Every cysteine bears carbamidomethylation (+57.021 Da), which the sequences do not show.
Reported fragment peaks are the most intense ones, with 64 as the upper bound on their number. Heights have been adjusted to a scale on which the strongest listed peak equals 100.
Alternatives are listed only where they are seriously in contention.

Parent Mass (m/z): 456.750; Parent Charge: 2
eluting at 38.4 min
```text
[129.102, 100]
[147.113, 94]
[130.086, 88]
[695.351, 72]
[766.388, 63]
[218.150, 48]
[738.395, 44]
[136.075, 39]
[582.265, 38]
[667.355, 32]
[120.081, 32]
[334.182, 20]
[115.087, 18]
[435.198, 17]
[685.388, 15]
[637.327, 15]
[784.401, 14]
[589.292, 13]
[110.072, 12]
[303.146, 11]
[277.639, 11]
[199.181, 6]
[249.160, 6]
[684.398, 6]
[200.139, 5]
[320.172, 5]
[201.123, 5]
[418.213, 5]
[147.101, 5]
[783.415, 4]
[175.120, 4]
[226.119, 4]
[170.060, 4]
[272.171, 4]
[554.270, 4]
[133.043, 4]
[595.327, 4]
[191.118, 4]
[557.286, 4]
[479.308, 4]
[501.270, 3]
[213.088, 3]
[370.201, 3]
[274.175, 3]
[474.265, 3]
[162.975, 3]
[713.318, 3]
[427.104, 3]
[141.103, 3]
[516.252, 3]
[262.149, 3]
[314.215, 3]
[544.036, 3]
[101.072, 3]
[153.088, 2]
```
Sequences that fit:
* YRDFLAK, probability 0.95
PTMs: none | Calculated monoisotopic mass: 911.4865 Da | Backbone bonds with an ion: 5 of 6 | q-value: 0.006 | Measured neutral mass: 911.485 Da
Fragment matches: 120.081 is immonium F, 129.102 is y1-18, 130.086 is y1-17, 136.075 is immonium Y, 147.113 is y1, 200.139 is y2-18, 201.123 is y2-17, 218.150 is y2, 303.146 is b2-17, 320.172 is b2, 435.198 is b3, 554.270 is a4, 582.265 is b4, 667.355 is a5, 695.351 is b5, 738.395 is a6, 766.388 is b6

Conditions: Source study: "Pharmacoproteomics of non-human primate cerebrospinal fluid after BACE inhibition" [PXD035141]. Taxon: Macaca mulatta. Sample details: material: cerebrospinal fluid. Protein digestion was performed with trypsin. How were the spectra acquired? On Q Exactive, using HCD.